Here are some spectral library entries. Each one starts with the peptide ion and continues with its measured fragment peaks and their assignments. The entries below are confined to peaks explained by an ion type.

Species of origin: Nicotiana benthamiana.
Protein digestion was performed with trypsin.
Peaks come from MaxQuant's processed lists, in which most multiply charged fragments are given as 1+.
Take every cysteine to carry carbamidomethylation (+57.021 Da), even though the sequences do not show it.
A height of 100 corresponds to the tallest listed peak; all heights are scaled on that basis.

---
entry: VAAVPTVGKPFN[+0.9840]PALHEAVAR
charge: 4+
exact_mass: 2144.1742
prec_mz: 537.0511
m_z: [171.11, 963.54, 143.12, 242.15, 1322.69, 682.36, 545.30, 483.29, 186.12, 181.10, 199.11, 416.26, 360.16, 175.12, 280.17, 110.07, 1804.97, 120.08, 197.13, 169.10, 795.45, 298.18, 1078.56, 341.68, 143.08]
y: [100, 92, 91, 74, 54, 40, 33, 24, 22, 20, 18, 18, 18, 17, 16, 16, 16, 16, 15, 11, 11, 10, 9, 9, 8]
ion: ["b2", "y9", "a2", "b3", "y12", "y6", "y5", "PTVGK internal", "GK internal", "PT-H2O internal", "PT internal", "y4", "PFN[+0.9840] internal", "y1", "VPT-H2O internal", "imm(H)", "y17", "imm(F)", "VP internal", "PA internal", "y7", "VPT internal", "y10", "y6++", "AA internal"]
Reliability: 0.99

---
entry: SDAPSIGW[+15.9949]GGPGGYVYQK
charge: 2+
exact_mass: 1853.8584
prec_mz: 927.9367
m_z: [1284.60, 1025.51, 438.23, 911.46, 1581.77, 968.48, 185.09, 274.10, 167.08, 440.18, 537.30, 1563.76, 280.17, 553.26, 147.11, 203.07, 136.08, 258.14, 275.17, 610.28, 355.20, 129.10, 557.27, 371.16, 458.19, 292.13, 298.18, 1227.58, 1397.69, 628.29, 1484.72, 130.09]
y: [100, 65, 54, 44, 42, 39, 32, 31, 30, 30, 26, 25, 25, 23, 23, 21, 19, 19, 18, 16, 16, 13, 13, 12, 12, 12, 12, 12, 11, 11, 11, 11]
ion: ["y12", "y10", "y3", "y8", "y15", "y9", "PS internal", "b3", "PS-H2O internal", "b5-H2O", "y4", "y15-H2O", "PSI-H2O internal", "b6-H2O", "y1", "b2", "imm(Y)", "y2-NH3", "y2", "b7-H2O", "PSIG internal", "y1-H2O", "PSIGW[+15.9949] internal", "b4", "b5", "YQ internal", "PSI internal", "y11", "y13", "b7", "y14", "y1-NH3"]
Reliability: 0.90

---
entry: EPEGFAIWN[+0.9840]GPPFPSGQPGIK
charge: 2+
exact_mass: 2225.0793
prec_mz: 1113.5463
m_z: [542.22, 414.27, 613.26, 1181.63, 1482.74, 783.43, 1124.61, 1296.66, 395.16, 631.27, 744.36, 726.35, 187.07, 1027.56, 502.23, 560.24, 209.09, 338.13, 1595.82, 912.43, 147.11, 615.31, 716.36, 1464.72, 1666.86, 120.08, 930.44, 532.24, 1279.64, 599.35]
y: [100, 82, 81, 75, 62, 62, 55, 44, 31, 24, 24, 16, 15, 12, 11, 11, 11, 11, 10, 10, 9, 9, 9, 8, 8, 8, 8, 8, 7, 7]
ion: ["b5-H2O", "y4", "b6-H2O", "y12", "y14", "y8", "y11", "y13", "b4-H2O", "b6", "b7", "b7-H2O", "EG internal", "y10", "PEGFA internal", "b5", "b2-H2O", "b3-H2O", "y15", "b8-H2O", "y1", "PEGFAI internal", "a7", "y14-H2O", "y16", "imm(F)", "b8", "a5", "y13-NH3", "y6"]
Reliability: 0.99

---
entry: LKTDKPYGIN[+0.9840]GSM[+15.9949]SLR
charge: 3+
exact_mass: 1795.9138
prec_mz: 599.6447
m_z: [781.35, 1211.57, 717.35, 666.32, 1555.74, 242.19, 1147.58, 602.33, 175.12, 903.50, 951.46, 327.17, 1016.58, 136.08, 1491.75, 606.29, 375.23, 225.16, 318.14, 609.30, 1114.52, 887.46, 988.58, 670.34, 345.18]
y: [100, 56, 49, 47, 47, 40, 32, 21, 19, 17, 15, 10, 10, 10, 9, 8, 8, 8, 8, 8, 7, 7, 7, 6, 6]
ion: ["y7", "y11", "y7-CH4SO", "y6", "y14", "b2", "y11-CH4SO", "y6-CH4SO", "y1", "b8", "y9", "KTD-H2O internal", "b9", "imm(Y)", "y14-CH4SO", "y11++", "y3", "b2-NH3", "PYG internal", "y5", "y10", "y9-CH4SO", "a9", "y12++", "KTD internal"]
Reliability: 0.99